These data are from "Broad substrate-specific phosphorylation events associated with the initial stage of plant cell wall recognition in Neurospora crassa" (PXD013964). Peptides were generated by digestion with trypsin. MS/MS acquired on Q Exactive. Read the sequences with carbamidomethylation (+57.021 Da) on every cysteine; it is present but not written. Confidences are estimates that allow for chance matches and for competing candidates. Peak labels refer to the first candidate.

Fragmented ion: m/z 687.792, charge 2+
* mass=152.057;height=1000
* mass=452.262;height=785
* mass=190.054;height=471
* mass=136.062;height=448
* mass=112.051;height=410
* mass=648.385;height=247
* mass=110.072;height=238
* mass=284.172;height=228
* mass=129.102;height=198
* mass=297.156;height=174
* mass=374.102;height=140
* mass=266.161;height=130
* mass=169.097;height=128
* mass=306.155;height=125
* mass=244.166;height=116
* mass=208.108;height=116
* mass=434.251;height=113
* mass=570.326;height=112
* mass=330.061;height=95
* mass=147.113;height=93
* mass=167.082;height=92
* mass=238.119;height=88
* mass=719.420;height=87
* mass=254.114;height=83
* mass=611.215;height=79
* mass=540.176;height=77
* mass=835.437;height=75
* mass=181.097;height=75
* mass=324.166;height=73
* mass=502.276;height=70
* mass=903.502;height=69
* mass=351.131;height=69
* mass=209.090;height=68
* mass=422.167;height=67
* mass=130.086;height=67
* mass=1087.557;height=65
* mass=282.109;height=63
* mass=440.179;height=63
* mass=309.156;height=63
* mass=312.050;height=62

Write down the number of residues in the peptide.
Its length is 12 residues.

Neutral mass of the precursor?
1373.569 Da, which is the difference m/z − 1.00728 multiplied by 2.

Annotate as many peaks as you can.
ion	m/z
y1	147.113
y2	284.172
y4	452.262
y6	648.385
y7	719.420
y9	903.502
b1	190.054
y1-H2O	129.102
y1-NH3	130.086
y2-H2O	266.161
y4-H2O	434.251
y11-H3PO4	1087.557
b3-H3PO4	374.102
internal PAH	306.155
internal PVPAH	502.276
imm. H	110.072

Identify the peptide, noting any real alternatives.
(+42.01)-M(+15.99)DS(+79.97)PSAPVPAHK
Match confidence: 95%